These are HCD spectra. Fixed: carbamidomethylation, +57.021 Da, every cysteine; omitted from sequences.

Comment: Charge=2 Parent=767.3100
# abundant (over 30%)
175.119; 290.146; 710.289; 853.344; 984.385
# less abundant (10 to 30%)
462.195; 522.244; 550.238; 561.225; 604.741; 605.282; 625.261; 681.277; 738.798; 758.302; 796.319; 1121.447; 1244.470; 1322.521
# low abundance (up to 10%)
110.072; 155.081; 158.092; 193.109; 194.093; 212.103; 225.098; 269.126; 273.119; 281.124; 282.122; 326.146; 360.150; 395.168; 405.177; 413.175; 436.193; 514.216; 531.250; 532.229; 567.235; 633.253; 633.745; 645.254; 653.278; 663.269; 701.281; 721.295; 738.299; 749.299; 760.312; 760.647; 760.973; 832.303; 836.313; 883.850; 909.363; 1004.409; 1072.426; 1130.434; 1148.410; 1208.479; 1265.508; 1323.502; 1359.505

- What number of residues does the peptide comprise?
  A total of 16 residues.

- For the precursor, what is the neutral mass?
  Using (m/z − 1.00728) × 2, the mass is 1532.605 Da.

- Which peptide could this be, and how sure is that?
  GGPGGSHMGGNYGDDR - 99%

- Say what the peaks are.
  imm(H) at 110.072; int. GP at 155.081; y1-NH3 at 158.092; y1 at 175.119; b3-H2O at 194.093; b3 at 212.103; int. SH at 225.098; b4 at 269.126; y2-NH3 at 273.119; int. GSH at 282.122; y2 at 290.146; b5 at 326.146; b6-H2O at 395.168; y3 at 405.177; b6 at 413.175; int. PGGSH at 436.193; y4 at 462.195; a7 at 522.244; b7-H2O at 532.229; b7 at 550.238; y10(2+) at 561.225; int. PGGSHM at 567.235; y11(2+) at 604.741; y5 at 625.261; y12(2+) at 633.253; a8 at 653.278; b8-H2O at 663.269; b8 at 681.277; y14-H2O(2+) at 701.281; y14(2+) at 710.289; y6-H2O at 721.295; b9 at 738.299; y15(2+) at 738.798; prec-H2O(2+) at 758.302; y7 at 796.319; y8-NH3 at 836.313; y8 at 853.344; b11 at 909.363; y9 at 984.385; b12 at 1072.426; y10 at 1121.447; y11 at 1208.479; b14 at 1244.470; y12 at 1265.508; y13 at 1322.521; b15 at 1359.505

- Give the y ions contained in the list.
  y1, y2, y3, y4, y5, y7, y8, y9, y10, y11, y12, y13, y14 and y15.